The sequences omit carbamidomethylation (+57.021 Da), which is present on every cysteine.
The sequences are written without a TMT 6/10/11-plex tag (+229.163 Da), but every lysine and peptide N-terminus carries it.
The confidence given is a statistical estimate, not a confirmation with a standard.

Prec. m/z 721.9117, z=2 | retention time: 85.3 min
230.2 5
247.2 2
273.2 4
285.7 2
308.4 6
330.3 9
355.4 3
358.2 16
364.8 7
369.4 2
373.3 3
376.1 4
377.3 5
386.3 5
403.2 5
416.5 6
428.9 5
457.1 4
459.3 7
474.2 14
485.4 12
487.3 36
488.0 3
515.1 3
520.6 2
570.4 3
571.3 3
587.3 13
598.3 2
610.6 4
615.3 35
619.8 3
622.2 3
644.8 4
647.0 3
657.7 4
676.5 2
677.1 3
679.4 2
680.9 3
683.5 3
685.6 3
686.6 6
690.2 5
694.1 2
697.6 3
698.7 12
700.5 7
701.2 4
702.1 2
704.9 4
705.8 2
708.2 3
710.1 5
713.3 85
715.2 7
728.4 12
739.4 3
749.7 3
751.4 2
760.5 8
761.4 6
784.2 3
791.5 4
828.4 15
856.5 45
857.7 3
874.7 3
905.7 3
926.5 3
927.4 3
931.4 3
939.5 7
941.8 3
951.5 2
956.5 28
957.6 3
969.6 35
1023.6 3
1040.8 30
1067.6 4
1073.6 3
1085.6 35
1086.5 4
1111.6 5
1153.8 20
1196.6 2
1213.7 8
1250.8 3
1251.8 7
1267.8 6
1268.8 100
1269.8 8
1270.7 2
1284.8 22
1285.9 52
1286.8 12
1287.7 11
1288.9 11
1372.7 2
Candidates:
* QEQLQLAIDR [almost certain, 99%]
Modified residues: only the fixed ones
Elemental formula: C59[13C]4H108N17[15N]O20
Share of listed intensity explained: 62%
Cleavages seen: 9 of 9
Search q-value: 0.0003
Protein match: Trichohyalin-plectin-homology domain-containing protein (PAPYR_1412, A0ABQ8USV3)
Residues: 182-191
Species: Paratrimastix pyriformis
Residues whose order the peaks leave open: none
Peak identities: 330.3 -> a1 | 358.2 -> b1 | 386.3 -> y3-17 | 403.2 -> y3 | 459.3 -> a2 | 474.2 -> y4 | 487.3 -> b2 | 587.3 -> y5 or a3 | 598.3 -> b3-17 | 615.3 -> b3 | 700.5 -> a4 | 713.3 -> precursor-18^2+ | 728.4 -> b4 | 828.4 -> y7 | 856.5 -> b5 | 857.7 -> b5 M+1 | 939.5 -> y8-17 | 951.5 -> b6-18 | 956.5 -> y8 | 957.6 -> y8 M+1 | 969.6 -> b6 | 1023.6 -> b7-17 | 1040.8 -> b7 | 1067.6 -> y9-18 | 1085.6 -> y9 | 1086.5 -> y9 M+1 | 1153.8 -> b8 | 1250.8 -> b9-18 | 1251.8 -> b9-17 | 1268.8 -> b9 | 1269.8 -> b9 M+1

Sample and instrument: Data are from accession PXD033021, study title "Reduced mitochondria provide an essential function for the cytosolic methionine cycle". Source species: Paratrimastix pyriformis. Experimental condition: material: cells; tmt channels: differential centrifugation subcellular fractions (LOPIT). The digestion used trypsin. Note that the data were acquired on Orbitrap Fusion with CID fragmentation. Expect fragment mass errors of up to 0.5 m/z.